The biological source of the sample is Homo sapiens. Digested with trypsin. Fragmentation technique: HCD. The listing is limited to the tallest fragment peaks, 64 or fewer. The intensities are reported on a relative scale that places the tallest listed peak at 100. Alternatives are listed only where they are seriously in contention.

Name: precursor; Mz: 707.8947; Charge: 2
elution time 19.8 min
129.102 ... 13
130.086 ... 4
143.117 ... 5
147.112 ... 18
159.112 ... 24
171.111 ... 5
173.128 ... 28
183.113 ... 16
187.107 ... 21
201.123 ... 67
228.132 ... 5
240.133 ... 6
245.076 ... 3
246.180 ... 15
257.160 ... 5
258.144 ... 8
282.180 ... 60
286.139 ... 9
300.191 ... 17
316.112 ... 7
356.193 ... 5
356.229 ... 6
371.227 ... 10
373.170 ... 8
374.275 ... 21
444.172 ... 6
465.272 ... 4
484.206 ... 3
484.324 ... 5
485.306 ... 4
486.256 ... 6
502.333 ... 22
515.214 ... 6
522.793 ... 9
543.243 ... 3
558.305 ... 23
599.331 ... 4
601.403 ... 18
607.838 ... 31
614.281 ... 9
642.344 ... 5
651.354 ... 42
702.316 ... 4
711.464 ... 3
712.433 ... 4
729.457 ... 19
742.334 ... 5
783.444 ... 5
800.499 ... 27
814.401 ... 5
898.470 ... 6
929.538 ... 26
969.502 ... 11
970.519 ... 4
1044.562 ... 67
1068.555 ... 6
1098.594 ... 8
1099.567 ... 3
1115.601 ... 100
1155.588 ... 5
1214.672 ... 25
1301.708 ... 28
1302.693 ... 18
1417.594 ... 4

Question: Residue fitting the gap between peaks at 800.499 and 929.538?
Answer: It works out to 129.039, which fits glutamate (E) (residue mass 129.043).

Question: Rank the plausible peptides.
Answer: ISVADEAQVQKVK [near certain]

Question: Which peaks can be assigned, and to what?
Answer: y1 = 147.112, y2 = 246.180, y3 = 374.275, y4 = 502.333, y5 = 601.403, y6 = 729.457, y7 = 800.499, y8 = 929.538, y8(2+) = 465.272, y9 = 1044.562, y10 = 1115.601, y10(2+) = 558.305, y11 = 1214.672, y11(2+) = 607.838, y12 = 1301.708, y12(2+) = 651.354, b2 = 201.123, b3 = 300.191, b4 = 371.227, b5 = 486.256, y1-18 = 129.102, y1-17 = 130.086, y4-18 = 484.324, y4-17 = 485.306, y6-17 = 712.433, y11-17(2+) = 599.331, y12-18(2+) = 642.344, b2-18 = 183.113, b3-18 = 282.180, a2 = 173.128, int(VA-28) = 143.117, int(SV-28) = 159.112, int(VA) = 171.111, int(SV) = 187.107, int(QV) = 228.132, int(SVA-18) = 240.133, int(DE) = 245.076, int(QK) = 257.160, int(SVA) = 258.144, int(VAD) = 286.139, int(ADE) = 316.112, int(QVQ) = 356.193, int(VQK) = 356.229, int(SVAD) = 373.170, int(DEAQ) = 444.172

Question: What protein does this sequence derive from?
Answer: Carboxypeptidase A1 (CPA1, P15085), residues 28 to 40.

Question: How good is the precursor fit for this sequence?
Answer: The computed m/z is 707.8986; the error is therefore -5.6 ppm.

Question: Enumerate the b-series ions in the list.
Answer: b2, b3, b4 and b5.